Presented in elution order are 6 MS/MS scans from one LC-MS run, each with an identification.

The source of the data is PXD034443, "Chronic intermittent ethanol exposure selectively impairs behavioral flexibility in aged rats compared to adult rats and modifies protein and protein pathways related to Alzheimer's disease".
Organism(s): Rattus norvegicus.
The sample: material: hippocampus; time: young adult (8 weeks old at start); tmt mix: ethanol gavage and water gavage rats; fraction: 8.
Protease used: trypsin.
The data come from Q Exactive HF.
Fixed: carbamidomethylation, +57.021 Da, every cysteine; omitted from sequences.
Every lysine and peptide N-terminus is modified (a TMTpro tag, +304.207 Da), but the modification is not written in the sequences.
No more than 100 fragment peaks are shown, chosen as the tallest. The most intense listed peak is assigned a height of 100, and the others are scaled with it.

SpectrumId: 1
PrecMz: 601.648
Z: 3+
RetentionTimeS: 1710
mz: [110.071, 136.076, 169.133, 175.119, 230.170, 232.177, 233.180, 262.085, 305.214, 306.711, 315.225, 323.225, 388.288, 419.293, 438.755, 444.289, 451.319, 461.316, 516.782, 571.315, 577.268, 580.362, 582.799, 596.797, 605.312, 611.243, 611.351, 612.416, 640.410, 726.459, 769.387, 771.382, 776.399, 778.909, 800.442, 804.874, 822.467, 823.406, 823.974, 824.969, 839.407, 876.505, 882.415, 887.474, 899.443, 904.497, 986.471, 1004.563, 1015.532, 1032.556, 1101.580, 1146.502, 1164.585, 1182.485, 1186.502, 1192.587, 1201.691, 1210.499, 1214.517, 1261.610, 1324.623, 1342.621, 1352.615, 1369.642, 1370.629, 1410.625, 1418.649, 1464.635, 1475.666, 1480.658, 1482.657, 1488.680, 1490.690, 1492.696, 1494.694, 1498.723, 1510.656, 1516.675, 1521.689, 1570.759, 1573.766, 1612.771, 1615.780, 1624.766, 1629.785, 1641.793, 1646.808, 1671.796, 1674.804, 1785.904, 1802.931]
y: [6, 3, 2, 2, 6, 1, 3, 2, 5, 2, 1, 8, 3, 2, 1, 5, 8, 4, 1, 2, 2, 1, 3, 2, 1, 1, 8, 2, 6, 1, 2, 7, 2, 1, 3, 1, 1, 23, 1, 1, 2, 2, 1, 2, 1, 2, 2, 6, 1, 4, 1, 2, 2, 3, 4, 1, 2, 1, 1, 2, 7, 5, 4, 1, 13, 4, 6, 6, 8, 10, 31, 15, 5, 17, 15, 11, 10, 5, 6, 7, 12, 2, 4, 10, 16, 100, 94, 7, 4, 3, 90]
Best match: RPVCSQCCK
ID confidence: fairly confident, 90%
Mods: only the fixed ones | Explained intensity: 25% | Order not fixed by the main ion series: P2-V3
Marked peaks: 305.21 -> cleaved tag, 451.32 -> y_1, 461.32 -> b_1, 516.78 -> b_6^2, 596.80 -> b_7^2, 611.35 -> y_2, 640.41 -> b_3-17, 771.38 -> y_3, 800.44 -> b_4-17, 876.51 -> a_5, 882.42 -> y_4-17, 887.47 -> b_5-17, 899.44 -> y_4, 904.50 -> b_5, 986.47 -> y_5, 1004.56 -> a_6, 1015.53 -> b_6-17, 1032.56 -> b_6, 1146.50 -> y_6, 1164.59 -> a_7, 1192.59 -> b_7, 1324.62 -> y_8-18, 1342.62 -> y_8, 1352.62 -> b_8, 1802.93 -> p

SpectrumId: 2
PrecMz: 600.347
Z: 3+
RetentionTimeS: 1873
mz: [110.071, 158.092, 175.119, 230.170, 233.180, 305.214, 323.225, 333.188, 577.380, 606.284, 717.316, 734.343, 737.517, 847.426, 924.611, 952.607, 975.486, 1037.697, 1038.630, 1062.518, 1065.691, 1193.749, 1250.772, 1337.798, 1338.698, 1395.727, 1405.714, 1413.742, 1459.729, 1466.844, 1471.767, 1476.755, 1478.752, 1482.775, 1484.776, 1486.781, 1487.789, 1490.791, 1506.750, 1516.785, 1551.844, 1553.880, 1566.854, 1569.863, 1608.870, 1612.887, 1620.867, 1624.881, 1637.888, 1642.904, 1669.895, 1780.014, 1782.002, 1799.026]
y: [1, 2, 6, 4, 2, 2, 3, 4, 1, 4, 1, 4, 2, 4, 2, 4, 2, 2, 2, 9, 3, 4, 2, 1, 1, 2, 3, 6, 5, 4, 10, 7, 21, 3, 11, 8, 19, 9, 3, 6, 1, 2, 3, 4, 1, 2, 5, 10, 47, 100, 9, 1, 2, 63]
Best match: KSQLQGSESAR
ID confidence: fairly confident, 90%
Mods: only the fixed ones | Explained intensity: 29% | Order not fixed by the main ion series: none
Marked peaks: 158.09 -> y_1-17, 175.12 -> y_1, 305.21 -> cleaved tag, 333.19 -> y_3, 606.28 -> y_6, 717.32 -> y_7-17, 734.34 -> y_7, 737.52 -> b_1, 847.43 -> y_8, 924.61 -> a_3, 952.61 -> b_3, 975.49 -> y_9, 1037.70 -> a_4, 1062.52 -> y_10, 1065.69 -> b_4, 1193.75 -> b_5, 1250.77 -> b_6, 1337.80 -> b_7, 1466.84 -> b_8, 1553.88 -> b_9, 1799.03 -> p

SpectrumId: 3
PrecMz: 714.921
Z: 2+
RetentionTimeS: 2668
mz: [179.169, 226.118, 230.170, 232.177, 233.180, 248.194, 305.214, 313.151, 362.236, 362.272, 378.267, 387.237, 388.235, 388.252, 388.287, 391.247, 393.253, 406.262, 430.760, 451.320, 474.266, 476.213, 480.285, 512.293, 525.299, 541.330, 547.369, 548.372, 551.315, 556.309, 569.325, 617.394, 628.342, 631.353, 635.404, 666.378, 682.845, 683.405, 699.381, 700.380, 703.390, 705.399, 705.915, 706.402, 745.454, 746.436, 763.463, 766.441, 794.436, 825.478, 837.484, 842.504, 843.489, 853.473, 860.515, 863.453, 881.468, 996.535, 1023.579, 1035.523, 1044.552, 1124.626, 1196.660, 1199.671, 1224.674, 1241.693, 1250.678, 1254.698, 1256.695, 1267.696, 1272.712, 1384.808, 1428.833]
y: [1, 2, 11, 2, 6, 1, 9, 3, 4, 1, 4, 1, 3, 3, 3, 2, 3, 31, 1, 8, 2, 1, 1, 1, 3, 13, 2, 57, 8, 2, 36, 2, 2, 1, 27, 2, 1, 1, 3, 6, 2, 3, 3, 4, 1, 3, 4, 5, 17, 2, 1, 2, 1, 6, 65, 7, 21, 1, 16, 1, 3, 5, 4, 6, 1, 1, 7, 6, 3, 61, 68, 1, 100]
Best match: TYPQSPK
ID confidence: confident, 99%
Mods: only the fixed ones | Explained intensity: 66% | Source protein: MAP7 domain-containing protein 2 (Map7d2, D4A4L4) | Protein's organism: Rattus norvegicus | Order not fixed by the main ion series: none
Marked peaks: 226.12 -> int PQ, 305.21 -> cleaved tag, 313.15 -> int PQS, 378.27 -> a_1, 406.26 -> b_1, 430.76 -> y_5^2, 451.32 -> y_1, 476.21 -> int YPQS, 512.29 -> y_6^2, 541.33 -> a_2, 548.37 -> y_2, 551.32 -> b_2-18, 569.33 -> b_2, 617.39 -> y_3-18, 635.40 -> y_3, 666.38 -> b_3, 705.92 -> p-18^2, 706.40 -> p-17^2, 745.45 -> y_4-18, 746.44 -> y_4-17, 763.46 -> y_4, 766.44 -> a_4, 794.44 -> b_4, 842.50 -> y_5-18, 843.49 -> y_5-17, 853.47 -> a_5, 860.52 -> y_5, 863.45 -> b_5-18, 881.47 -> b_5, 1023.58 -> y_6, 1428.83 -> p

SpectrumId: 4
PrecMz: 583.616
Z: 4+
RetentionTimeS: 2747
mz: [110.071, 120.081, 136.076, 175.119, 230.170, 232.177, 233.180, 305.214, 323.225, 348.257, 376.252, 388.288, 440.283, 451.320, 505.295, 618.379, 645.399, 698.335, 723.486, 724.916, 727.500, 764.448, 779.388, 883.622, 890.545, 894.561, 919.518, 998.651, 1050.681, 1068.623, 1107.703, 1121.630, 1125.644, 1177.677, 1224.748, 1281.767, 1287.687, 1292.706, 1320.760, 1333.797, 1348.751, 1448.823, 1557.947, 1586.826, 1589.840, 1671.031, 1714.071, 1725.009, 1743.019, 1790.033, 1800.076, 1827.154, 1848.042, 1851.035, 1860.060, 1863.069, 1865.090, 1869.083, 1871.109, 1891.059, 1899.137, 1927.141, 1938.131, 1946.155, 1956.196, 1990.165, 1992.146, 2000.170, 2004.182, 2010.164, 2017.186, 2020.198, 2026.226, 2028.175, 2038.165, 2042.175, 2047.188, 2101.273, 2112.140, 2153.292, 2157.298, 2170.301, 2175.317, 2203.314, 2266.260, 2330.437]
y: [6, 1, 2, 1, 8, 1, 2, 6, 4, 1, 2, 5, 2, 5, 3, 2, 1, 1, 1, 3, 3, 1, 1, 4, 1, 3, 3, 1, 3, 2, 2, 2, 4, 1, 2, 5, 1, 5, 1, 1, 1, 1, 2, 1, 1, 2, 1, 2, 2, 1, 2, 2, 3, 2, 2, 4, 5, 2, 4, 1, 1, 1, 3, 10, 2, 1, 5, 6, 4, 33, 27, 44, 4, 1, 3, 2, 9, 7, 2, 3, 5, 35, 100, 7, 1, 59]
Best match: AEIKGPEDKK
ID confidence: fairly confident, 90%
Mods: only the fixed ones | Explained intensity: 9% | Order not fixed by the main ion series: P6-E7
Marked peaks: 305.21 -> cleaved tag, 348.26 -> a_1, 376.25 -> b_1, 451.32 -> y_1, 505.30 -> b_2, 618.38 -> b_3, 724.92 -> b_8^2, 883.62 -> y_2, 998.65 -> y_3, 1050.68 -> b_4, 1107.70 -> b_5, 1224.75 -> y_5, 1281.77 -> y_6, 1333.80 -> b_7, 1448.82 -> b_8, 1714.07 -> y_7, 1827.15 -> y_8, 1956.20 -> y_9

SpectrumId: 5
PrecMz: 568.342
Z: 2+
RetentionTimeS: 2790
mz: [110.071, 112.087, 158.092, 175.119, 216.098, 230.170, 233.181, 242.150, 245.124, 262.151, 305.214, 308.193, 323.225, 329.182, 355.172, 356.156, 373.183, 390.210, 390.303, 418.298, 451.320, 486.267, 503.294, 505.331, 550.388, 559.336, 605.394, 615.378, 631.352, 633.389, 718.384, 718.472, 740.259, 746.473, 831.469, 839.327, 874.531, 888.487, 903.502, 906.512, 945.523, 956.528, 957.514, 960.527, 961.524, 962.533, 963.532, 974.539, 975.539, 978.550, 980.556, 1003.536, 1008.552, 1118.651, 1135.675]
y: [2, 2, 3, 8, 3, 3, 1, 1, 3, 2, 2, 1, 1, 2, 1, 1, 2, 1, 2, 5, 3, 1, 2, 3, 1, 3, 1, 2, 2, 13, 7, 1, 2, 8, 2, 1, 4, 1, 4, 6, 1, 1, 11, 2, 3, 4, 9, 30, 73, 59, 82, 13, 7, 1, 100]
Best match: LSQLQSR
ID confidence: fairly confident, 90%
Mods: only the fixed ones | Explained intensity: 34% | Source protein: Spectrin beta chain, non-erythrocytic 2 (Sptbn2, Q9QWN8) | Protein's organism: Rattus norvegicus | Order not fixed by the main ion series: none
Marked peaks: 112.09 -> immonium R-17, 158.09 -> y_1-17, 175.12 -> y_1, 245.12 -> y_2-17, 262.15 -> y_2, 305.21 -> cleaved tag, 373.18 -> y_3-17, 390.21 -> y_3, 390.30 -> a_1, 418.30 -> b_1, 486.27 -> y_4-17, 503.29 -> y_4, 505.33 -> b_2, 559.34 -> p-18^2, 605.39 -> a_3, 615.38 -> b_3-18, 631.35 -> y_5, 633.39 -> b_3, 718.38 -> y_6, 746.47 -> b_4, 874.53 -> b_5, 1135.68 -> p

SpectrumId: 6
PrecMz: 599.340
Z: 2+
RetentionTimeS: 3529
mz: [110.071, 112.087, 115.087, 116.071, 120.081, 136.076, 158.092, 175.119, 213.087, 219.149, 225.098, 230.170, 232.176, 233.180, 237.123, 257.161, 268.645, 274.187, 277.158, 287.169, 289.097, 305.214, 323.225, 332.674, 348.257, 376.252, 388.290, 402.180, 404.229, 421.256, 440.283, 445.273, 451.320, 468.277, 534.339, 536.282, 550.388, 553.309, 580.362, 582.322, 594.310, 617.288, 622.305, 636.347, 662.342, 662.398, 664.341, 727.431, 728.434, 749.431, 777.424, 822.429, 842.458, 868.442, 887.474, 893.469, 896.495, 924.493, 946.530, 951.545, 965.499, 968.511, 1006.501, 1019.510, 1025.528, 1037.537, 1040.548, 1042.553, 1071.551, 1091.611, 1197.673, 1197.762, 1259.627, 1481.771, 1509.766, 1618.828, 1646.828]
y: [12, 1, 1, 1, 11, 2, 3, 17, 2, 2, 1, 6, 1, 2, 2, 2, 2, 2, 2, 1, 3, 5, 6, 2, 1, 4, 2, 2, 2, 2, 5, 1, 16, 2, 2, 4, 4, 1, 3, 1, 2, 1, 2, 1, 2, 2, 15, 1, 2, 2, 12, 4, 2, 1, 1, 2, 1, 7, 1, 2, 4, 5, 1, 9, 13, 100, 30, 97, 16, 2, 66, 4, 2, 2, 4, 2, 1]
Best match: ACQIFVR
ID confidence: confident, 99%
Mods: only the fixed ones | Explained intensity: 30% | Order not fixed by the main ion series: none
Marked peaks: 112.09 -> immonium R-17, 120.08 -> immonium F, 158.09 -> y_1-17, 175.12 -> y_1, 257.16 -> y_2-17, 274.19 -> y_2, 305.21 -> cleaved tag, 348.26 -> a_1, 376.25 -> b_1, 404.23 -> y_3-17, 421.26 -> y_3, 534.34 -> y_4, 536.28 -> b_2, 636.35 -> a_3, 662.40 -> y_5, 664.34 -> b_3, 749.43 -> a_4, 777.42 -> b_4, 822.43 -> y_6, 896.50 -> a_5, 924.49 -> b_5, 1197.67 -> p